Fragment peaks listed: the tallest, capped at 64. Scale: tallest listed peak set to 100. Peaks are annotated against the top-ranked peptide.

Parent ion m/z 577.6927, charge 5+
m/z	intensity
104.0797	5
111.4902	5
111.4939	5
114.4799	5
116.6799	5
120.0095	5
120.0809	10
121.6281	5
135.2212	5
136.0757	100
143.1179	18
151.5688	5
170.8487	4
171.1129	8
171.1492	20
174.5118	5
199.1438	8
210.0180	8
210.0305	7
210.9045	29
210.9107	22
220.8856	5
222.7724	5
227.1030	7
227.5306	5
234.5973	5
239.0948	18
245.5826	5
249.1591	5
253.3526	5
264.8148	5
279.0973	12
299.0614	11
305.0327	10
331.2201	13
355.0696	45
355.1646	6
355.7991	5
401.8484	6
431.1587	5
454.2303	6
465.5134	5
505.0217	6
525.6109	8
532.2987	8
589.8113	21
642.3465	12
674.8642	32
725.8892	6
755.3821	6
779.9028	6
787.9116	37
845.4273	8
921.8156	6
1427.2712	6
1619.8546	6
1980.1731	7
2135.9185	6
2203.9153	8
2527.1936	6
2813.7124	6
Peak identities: y_2 (331.22), y_8^2+ (532.30), y_9^2+ (589.81), y_11^2+ (674.86), y_13^2+ (787.91), y_13^3+ (525.61), y_14^2+ (845.43), b_2 (199.14), b_7 (642.35), a_2 (171.15), Imm-Y (136.08)
Matches:
#1 VVGISDAYGGLYDPEGLDIDYLLDRR 90%
Mods: none; Chemical formula: C129H198N32O43; Calculated mass: 2883.4291 Da; Precursor error: -0.7 ppm; Backbone bonds with an ion: 8 of 25; Taxon: Bacillus subtilis; Observed mass: 2883.427 Da; Stretches of unproven order: G3-A7, Y8-Y12, P14-E15, G16-L17, I19-D24

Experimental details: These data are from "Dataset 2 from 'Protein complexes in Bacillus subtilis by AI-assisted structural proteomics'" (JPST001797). The biological material was derived from Bacillus subtilis subsp. subtilis str. 168. Whole-cell crosslinking mass spectrometry maps protein-protein interactions in Bacillus subtilis. Cells were crosslinked in suspension with the cleavable crosslinker DSSO, lysed, and this dataset covers the cell debris (insoluble) proteome, digested, enriched and fractionated by strong cation exchange and peptide size exclusion chromatography. Interactions were used to validate AlphaFold-Multimer structural models. Sample details: strain: 168; material: cell debris (insoluble fraction); treatment: in-cell crosslinking with DSSO; fraction: SCX 2, SEC 7. Cleaved with trypsin. Spectrometer: Q Exactive HF.